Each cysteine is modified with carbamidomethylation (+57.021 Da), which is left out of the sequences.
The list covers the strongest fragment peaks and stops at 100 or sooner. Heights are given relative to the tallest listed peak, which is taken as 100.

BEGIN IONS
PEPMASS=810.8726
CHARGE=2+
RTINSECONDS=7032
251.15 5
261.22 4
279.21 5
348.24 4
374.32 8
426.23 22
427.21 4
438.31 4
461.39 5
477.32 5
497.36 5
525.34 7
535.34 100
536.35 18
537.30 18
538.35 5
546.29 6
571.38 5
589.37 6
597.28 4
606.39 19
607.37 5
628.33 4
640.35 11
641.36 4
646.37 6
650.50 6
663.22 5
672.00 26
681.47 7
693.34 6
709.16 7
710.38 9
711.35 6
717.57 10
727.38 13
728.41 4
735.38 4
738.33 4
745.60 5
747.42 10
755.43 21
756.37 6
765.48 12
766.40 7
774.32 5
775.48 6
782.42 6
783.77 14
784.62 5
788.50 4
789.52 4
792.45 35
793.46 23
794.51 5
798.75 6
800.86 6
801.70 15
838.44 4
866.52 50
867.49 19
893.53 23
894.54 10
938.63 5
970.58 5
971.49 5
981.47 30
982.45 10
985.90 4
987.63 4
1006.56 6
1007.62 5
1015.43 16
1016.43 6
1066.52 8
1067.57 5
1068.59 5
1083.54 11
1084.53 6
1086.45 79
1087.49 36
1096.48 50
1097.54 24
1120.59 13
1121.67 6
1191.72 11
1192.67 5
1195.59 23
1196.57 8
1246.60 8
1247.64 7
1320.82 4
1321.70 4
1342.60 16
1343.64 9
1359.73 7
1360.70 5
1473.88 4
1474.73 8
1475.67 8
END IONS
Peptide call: MFFVDDPYAPYQK 99%
Mass error: -1.5 ppm
Backbone bonds with an ion: 9 of 12
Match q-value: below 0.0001
From protein: Large ribosomal subunit protein bL35m (CGI_10028116, K1QXV7)
Neutral mass: 1619.731 Da
Order not shown by the fragments: M1-F2, P7-Y8, Y11-Q12
Fragment assignments:
251.15	a2
261.22	b2-H2O
279.21	b2
426.23	b3
427.21	b3 iso1
438.31	y3
497.36	a4
525.34	b4
535.34	y4
536.35	y4 iso1
606.39	y5
607.37	y5 iso1
640.35	b5
641.36	b5 iso1
672.00	y11++
727.38	a6
755.43	b6
756.37	b6 iso1
801.70	precursor-H2O++
866.52	y7
867.49	y7 iso1
981.47	y8
982.45	y8 iso1
1015.43	b8
1016.43	b8 iso1
1086.45	b9
1087.49	b9 iso1
1096.48	y9
1097.54	y9 iso1
1195.59	y10
1196.57	y10 iso1
1342.60	y11
1343.64	y11 iso1
1474.73	b12
1475.67	b12 iso1

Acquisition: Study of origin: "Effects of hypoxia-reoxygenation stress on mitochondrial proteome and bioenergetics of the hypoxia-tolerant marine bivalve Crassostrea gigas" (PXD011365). Source organism: Magallana gigas. Recorded for this sample: material: gill mitochondria; extract: phosphoprotein-enriched mitochondrial proteins. Digestion: trypsin. MS/MS fragmentation: CID. Fragment tolerance: 0.5 m/z.